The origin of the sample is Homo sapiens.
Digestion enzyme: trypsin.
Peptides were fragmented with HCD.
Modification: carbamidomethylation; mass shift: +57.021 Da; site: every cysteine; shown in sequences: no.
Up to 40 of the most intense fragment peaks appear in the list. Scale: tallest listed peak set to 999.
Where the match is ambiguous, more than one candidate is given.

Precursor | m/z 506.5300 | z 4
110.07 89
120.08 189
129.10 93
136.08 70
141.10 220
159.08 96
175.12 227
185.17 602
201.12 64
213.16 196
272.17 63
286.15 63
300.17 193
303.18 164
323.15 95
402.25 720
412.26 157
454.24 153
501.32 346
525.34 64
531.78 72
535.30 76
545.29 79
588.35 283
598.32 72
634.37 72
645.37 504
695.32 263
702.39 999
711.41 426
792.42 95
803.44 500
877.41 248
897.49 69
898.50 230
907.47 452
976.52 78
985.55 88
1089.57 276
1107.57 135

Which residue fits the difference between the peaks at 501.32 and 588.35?
Observed difference: 87.03. Matching residue: serine (S). Residue mass: 87.03.

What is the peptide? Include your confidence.
LVANHVASDISLTGGSVVQR, firm

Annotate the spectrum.
ion	m/z
H immonium	110.07
internal-AS	159.08
y1	175.12
a2	185.17
internal-IS	201.12
b2	213.16
y2-17	286.15
y2	303.18
internal-ANH	323.15
y3	402.25
b9^2+	454.24
y4	501.32
b5	535.30
b11-18^2+	545.29
y5	588.35
b6	634.37
y6	645.37
y7	702.39
y8	803.44
b9	907.47
y10-18	985.55
b11-18	1089.57
b11	1107.57

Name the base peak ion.
The signal at m/z 702.39 corresponds to y7, namely the last 7 residues (GGSVVQR), charge 1+.

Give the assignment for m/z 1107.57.
Ion b11 is the peak at m/z 1107.57: the first 11 residues (LVANHVASDIS), charge 1+.

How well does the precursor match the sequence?
The calculated value is m/z 506.5287, and the resulting error is +2.5 ppm.